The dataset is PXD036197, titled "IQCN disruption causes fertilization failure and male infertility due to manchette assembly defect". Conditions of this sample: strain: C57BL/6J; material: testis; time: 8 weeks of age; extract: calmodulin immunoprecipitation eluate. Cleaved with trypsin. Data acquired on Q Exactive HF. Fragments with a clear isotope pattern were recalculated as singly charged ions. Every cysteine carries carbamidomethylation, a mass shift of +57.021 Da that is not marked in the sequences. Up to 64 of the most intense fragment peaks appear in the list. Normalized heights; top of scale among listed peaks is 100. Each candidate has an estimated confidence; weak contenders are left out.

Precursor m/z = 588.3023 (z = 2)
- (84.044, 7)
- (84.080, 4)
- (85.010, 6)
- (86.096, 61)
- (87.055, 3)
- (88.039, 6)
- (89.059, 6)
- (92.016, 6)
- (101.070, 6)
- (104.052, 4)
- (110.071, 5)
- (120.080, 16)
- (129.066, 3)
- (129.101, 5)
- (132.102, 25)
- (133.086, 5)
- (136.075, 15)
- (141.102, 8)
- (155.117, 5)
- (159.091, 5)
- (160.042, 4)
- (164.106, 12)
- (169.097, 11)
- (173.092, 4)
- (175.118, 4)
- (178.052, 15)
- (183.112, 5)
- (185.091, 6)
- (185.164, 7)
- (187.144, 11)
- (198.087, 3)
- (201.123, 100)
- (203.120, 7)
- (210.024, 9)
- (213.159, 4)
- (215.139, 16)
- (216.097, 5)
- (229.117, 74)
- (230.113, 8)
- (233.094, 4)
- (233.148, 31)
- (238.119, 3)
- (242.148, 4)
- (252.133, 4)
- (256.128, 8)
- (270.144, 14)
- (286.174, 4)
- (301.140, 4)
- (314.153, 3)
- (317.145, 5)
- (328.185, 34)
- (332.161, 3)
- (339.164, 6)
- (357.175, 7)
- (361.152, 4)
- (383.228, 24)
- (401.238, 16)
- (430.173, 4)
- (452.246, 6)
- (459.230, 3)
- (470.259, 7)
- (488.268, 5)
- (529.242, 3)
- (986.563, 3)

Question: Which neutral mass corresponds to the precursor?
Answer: 1174.590 Da, found by subtracting 1.00728 from the m/z and multiplying the difference by 2.

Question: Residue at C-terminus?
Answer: L/I, leucine or isoleucine.

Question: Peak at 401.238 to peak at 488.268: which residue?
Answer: A difference of 87.030 is observed; it matches serine (S), residue mass 87.032.

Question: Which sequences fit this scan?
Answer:
1. DIVMTQSPATL (almost certain, 99%)

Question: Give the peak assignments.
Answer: {"84.04": "imm(Q-NH3)", "86.10": "imm(L/I)", "88.04": "a1+", "101.07": "imm(Q)", "104.05": "imm(M)", "132.10": "y1+", "141.10": "int(PA-CO)", "169.10": "int(PA)", "173.09": "int(AT)", "185.09": "int(SP)", "185.16": "int(IV-CO)", "198.09": "int(QS-H2O)", "201.12": "a2+", "213.16": "int(IV)", "215.14": "y2-H2O+", "216.10": "int(QS)", "229.12": "b2+", "230.11": "int(TQ)", "233.09": "int(MT)", "233.15": "y2+", "238.12": "int(SPA-H2O)", "252.13": "int(PAT-H2O)", "256.13": "int(SPA)", "270.14": "int(PAT)", "286.17": "y3-H2O+", "314.15": "int(VMT-H2O)", "317.15": "int(TQS)", "328.19": "b3+", "332.16": "int(VMT)", "357.18": "int(SPAT)", "361.15": "int(MTQ)", "383.23": "y4-H2O+", "401.24": "y4+", "459.23": "b4+", "470.26": "y5-H2O+", "488.27": "y5+"}